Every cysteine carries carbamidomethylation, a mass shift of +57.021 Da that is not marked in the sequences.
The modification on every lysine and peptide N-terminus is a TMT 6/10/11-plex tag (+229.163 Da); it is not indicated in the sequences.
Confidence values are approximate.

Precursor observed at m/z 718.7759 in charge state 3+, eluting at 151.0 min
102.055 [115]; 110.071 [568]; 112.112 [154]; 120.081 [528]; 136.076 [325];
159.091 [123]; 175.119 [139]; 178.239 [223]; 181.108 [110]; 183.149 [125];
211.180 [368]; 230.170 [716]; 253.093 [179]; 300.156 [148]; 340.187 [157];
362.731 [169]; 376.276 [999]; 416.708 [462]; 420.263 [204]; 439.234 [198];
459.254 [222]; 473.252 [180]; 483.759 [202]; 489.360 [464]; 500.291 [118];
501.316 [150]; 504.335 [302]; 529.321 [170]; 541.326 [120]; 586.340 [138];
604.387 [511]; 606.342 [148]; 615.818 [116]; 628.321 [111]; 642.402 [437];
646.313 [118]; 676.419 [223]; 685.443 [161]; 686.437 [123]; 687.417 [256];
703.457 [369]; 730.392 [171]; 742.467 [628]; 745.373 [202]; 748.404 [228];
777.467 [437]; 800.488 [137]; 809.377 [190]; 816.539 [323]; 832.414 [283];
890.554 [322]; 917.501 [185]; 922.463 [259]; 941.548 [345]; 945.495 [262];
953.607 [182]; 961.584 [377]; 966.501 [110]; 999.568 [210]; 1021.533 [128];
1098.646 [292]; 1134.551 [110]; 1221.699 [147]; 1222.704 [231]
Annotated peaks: Imm-E (102.055) | tag ion (230.170) | internal PLE (340.187) | y(1) (376.276) | y(2) (489.360) | y(3) (604.387) | b(5) (685.443) | y(4) (703.457) | b(6) (742.467) | y(5) (816.539) | b(11)-H2O (1221.699)
Proposed sequence: VVLGSGPLEASVLVDIK, probable, 90%
Chemical formula: C93[13C]8H174N20[15N]2O28
Monoisotopic mass: 2153.3077 Da
Matched intensity: 28%
Backbone bonds with an ion: 7 of 16
Protein match: Heparan sulfate proteoglycan 2 (HSPG2, A0ABI8AJX6)
Species: Felis catus

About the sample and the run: Source species: Felis catus. Sample conditions: material: kidney medulla. Protease used: trypsin. Instrument: Orbitrap Fusion Lumos.